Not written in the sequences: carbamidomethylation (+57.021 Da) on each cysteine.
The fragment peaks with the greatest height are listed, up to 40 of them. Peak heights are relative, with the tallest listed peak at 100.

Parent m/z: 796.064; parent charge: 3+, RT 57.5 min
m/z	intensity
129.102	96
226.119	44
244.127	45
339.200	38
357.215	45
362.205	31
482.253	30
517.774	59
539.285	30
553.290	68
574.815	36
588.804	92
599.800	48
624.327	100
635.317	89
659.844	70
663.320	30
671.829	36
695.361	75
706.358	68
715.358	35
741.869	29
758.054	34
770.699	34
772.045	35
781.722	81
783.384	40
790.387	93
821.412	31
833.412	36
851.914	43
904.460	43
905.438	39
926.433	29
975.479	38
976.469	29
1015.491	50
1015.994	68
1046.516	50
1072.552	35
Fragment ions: none made
Best candidate: no peptide assigned
Neutral mass: 2385.170 Da

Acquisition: The sample derives from Mus musculus. The sample was digested using trypsin. How were the ions fragmented? By HCD.